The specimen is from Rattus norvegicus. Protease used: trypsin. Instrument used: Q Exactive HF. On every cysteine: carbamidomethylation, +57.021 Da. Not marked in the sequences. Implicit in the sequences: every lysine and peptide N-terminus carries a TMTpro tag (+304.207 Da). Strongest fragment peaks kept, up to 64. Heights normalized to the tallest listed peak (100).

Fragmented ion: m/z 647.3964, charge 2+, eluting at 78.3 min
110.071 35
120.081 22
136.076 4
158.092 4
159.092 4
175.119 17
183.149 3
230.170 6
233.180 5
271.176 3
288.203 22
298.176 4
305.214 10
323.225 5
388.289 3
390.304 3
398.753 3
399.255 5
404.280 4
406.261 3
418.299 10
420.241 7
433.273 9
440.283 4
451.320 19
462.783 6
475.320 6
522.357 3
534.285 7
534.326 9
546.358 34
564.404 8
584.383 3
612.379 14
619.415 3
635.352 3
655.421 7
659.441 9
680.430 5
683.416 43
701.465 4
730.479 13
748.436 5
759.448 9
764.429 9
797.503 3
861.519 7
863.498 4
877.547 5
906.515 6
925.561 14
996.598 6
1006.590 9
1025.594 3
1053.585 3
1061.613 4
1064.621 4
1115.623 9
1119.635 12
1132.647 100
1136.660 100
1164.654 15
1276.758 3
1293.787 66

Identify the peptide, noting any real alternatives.
QILAFELR
Estimated confidence: secure

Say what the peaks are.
[(1293.787, "precursor"), (546.358, "b2"), (288.203, "y2"), (120.081, "imm. F"), (175.119, "y1"), (730.479, "b4"), (305.214, "cleaved tag"), (1006.590, "b6"), (433.273, "b1"), (659.441, "b3"), (861.519, "y7"), (748.436, "y6"), (877.547, "b5"), (158.092, "y1-NH3"), (271.176, "y2-NH3"), (635.352, "y5")]